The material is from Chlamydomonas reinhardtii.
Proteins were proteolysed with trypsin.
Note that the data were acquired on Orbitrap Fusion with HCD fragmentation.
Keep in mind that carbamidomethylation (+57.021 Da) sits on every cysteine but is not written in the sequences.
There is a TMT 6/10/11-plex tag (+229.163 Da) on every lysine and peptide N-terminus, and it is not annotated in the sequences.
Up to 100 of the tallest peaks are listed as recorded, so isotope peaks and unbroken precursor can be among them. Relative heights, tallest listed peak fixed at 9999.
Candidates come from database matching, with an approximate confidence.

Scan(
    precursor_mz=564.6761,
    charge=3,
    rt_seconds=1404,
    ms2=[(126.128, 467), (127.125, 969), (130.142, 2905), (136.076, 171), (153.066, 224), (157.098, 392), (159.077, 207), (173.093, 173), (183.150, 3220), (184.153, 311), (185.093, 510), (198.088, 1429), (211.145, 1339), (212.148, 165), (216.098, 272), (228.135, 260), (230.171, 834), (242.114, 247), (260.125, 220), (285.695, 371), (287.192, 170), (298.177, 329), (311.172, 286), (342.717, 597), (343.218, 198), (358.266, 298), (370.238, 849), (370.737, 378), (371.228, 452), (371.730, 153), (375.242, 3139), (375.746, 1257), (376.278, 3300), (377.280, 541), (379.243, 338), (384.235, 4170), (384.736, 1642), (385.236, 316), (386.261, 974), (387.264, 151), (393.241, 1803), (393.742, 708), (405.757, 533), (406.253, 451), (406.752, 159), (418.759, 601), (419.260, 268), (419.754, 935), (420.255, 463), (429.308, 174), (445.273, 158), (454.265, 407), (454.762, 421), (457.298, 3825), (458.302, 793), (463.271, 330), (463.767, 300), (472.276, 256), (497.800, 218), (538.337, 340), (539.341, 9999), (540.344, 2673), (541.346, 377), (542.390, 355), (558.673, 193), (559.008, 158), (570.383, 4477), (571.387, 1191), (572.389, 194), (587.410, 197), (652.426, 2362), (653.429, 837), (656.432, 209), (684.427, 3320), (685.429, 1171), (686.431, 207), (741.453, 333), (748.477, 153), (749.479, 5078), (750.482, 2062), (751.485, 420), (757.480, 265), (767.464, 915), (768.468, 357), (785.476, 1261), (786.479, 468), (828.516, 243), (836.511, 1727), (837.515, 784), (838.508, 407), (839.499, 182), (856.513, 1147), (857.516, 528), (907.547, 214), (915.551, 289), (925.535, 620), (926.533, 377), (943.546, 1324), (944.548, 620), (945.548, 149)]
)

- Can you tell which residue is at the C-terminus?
  Lysine, K.

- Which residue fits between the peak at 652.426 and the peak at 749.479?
  Delta = 97.053; match: proline (P) (residue mass 97.053).

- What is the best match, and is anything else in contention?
  1) GVALNTASPIYK, probability 0.99

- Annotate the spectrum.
  376.278 y_1, 539.341 y_2, 652.426 y_3, 749.479 y_4, 375.242 y_4++, 836.511 y_5, 418.759 y_5++, 907.547 y_6, 287.192 b_1, 386.261 b_2, 457.298 b_3, 570.383 b_4, 684.427 b_5, 785.476 b_6, 856.513 b_7, 943.546 b_8, 445.273 y_6-H2O++, 767.464 b_6-H2O, 838.508 b_7-H2O, 925.535 b_8-H2O, 358.266 a_2, 429.308 a_3, 542.390 a_4, 656.432 a_5, 757.480 a_6, 828.516 a_7, 915.551 a_8, 558.673 precursor-H2O+++, 157.098 int. SP-CO, 159.077 int. AS, 173.093 int. TA, 183.150 int. PI-CO, 185.093 int. SP, 198.088 int. NT-H2O, 211.145 int. PI, 216.098 int. NT, 228.135 int. LN, 242.114 int. TAS-H2O, 260.125 int. TAS, 298.177 int. SPI, 136.076 imm. Y, 230.171 intact tag, 126.128 reporter, 127.125 reporter, 130.142 reporter, 184.153 int. PI-CO isotope, 212.148 int. PI isotope, 375.746 y_4++ isotope, 377.280 y_1 isotope, 387.264 b_2 isotope, 419.260 y_5++ isotope, 458.302 b_3 isotope, 540.344 y_2 isotope, 541.346 y_2 2nd isotope, 559.008 precursor-H2O+++ isotope, 571.387 b_4 isotope, 572.389 b_4 2nd isotope, 653.429 y_3 isotope, 685.429 b_5 isotope, 686.431 b_5 2nd isotope, 750.482 y_4 isotope, 751.485 y_4 2nd isotope, 768.468 b_6-H2O isotope, 786.479 b_6 isotope, 837.515 y_5 isotope, 857.516 b_7 isotope, 926.533 b_8-H2O isotope, 944.548 b_8 isotope, 945.548 b_8 2nd isotope